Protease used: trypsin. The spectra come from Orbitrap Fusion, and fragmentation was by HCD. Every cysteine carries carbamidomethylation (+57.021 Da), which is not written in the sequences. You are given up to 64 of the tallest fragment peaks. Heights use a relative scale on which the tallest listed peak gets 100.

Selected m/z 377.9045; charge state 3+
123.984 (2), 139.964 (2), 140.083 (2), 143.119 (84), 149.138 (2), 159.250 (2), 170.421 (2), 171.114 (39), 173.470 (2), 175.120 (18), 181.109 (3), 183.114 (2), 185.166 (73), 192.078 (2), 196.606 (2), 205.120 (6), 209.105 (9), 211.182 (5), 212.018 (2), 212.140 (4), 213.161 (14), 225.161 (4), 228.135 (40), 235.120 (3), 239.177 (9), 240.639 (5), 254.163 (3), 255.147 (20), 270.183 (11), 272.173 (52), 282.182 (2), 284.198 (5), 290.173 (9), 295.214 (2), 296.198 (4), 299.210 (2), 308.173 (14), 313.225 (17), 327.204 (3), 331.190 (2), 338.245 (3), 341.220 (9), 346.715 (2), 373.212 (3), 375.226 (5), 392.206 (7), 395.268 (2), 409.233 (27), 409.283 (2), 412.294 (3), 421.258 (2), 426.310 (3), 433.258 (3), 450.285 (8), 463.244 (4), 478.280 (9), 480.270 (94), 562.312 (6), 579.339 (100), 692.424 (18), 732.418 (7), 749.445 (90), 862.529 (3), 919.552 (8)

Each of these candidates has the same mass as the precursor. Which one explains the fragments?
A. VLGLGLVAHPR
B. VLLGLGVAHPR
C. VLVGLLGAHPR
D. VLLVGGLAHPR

Result: A, VLGLGLVAHPR. Matched ions (b and y): 16 for A, 12 for B, 8 for C and 8 for D.

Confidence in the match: near certain
Peak labels: 143.119 (int(LG-CO)) | 171.114 (int(LG)) | 175.120 (y(1)) | 181.109 (int(AH-CO)) | 185.166 (a(2)) | 196.606 (y(3)-NH3 2+) | 205.120 (y(3) 2+) | 209.105 (int(AH)) | 213.161 (b(2)) | 228.135 (int(GLG)) | 235.120 (int(HP)) | 240.639 (y(4) 2+) | 254.163 (y(2)-H2O) | 255.147 (y(2)-NH3) | 270.183 (b(3)) | 272.173 (y(2)) | 284.198 (int(LGL)) | 290.173 (y(5) 2+) | 308.173 (int(VAH)) | 341.220 (int(LGLG)) | 346.715 (y(6) 2+) | 375.226 (y(7) 2+) | 392.206 (y(3)-NH3) | 409.233 (y(3)) | 421.258 (int(LVAH)) | 463.244 (y(4)-NH3) | 480.270 (y(4)) | 562.312 (y(5)-NH3) | 579.339 (y(5)) | 692.424 (y(6)) | 732.418 (y(7)-NH3) | 749.445 (y(7)) | 862.529 (y(8)) | 919.552 (y(9))